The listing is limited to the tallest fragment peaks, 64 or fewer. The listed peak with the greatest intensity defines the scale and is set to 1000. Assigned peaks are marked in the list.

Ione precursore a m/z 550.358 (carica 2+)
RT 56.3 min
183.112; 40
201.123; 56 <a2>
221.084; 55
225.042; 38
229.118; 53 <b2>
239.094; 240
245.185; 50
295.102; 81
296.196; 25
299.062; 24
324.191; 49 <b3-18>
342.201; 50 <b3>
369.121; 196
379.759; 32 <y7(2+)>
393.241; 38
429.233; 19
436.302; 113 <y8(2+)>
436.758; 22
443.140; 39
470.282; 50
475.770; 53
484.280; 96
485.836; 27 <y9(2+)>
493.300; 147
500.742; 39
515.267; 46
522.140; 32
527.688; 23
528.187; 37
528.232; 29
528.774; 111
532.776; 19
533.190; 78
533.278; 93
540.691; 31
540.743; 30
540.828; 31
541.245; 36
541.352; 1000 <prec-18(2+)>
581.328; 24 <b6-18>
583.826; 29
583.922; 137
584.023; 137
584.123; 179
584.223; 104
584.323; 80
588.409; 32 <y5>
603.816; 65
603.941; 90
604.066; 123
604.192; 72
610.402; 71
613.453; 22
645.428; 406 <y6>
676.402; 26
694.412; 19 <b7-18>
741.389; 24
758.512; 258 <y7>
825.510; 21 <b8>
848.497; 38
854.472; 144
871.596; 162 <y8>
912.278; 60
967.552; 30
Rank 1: EVILGSIIKK
Confidence: secure, 99%
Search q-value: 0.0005; Source protein: Voltage-gated potassium channel subunit beta-1 (KCNAB1, Q14722); Position in protein: 148-157; Measured neutral mass: 1098.701 Da

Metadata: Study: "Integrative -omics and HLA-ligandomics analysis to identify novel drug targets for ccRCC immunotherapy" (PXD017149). Derived from Homo sapiens. Experimental condition: material: tumor tissue; clinical group: clear cell renal cell carcinoma; extract: HLA class I peptides (W6/32 immunoprecipitation). No protease step here; the peptides were measured undigested. Instrument: LTQ Orbitrap; fragmentation: CID.